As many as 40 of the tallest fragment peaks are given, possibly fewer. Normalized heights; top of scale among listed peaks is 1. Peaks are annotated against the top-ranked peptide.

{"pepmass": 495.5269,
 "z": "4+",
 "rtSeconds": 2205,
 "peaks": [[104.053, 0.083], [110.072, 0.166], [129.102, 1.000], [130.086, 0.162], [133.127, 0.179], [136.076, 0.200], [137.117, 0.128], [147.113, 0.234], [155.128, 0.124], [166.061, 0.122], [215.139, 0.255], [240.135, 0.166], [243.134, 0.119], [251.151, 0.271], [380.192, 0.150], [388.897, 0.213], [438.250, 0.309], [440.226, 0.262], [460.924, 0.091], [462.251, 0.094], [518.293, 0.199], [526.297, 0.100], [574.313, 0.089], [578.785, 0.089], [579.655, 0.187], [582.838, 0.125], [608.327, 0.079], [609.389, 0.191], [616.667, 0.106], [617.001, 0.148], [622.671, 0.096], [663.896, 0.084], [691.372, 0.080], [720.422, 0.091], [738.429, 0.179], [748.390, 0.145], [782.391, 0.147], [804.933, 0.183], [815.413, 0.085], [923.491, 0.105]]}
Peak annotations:
147.11,y1 +K
518.29,y5
923.49,y8 +NYK
462.25,y8^2
526.30,y9^2 +K
582.84,y10^2 +L
388.90,y10^3
460.92,y12^3 +TD
748.39,y13^2 +D
804.93,y14^2 +L
579.66,y15^3 +K
622.67,y16^3 +E
243.13,b2 +LE
815.41,b7
129.10,y1-H2O
130.09,y1-NH3
215.14,a2
136.08,imm. Y
Best match: LEKLDTDLKNYKGNSIK, almost certain, 99%
Molecular formula: C87H147N23O29; Calculated monoisotopic mass: 1978.0735 Da; Mass error: +2.5 ppm; Matched intensity: 53%; Protein: COP9 signalosome complex subunit 1 (GPS1, Q13098); Species: Homo sapiens

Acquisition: The material is from Homo sapiens. The sample: extract: whole proteome; method: triplex SILAC (light/medium/heavy), basic reversed-phase fractionation, Q Exactive; silac mix: light DMSO, medium lenalidomide 1 uM, heavy lenalidomide 10 uM; fraction: 03. Digestion was done with trypsin. MS/MS fragmentation: HCD.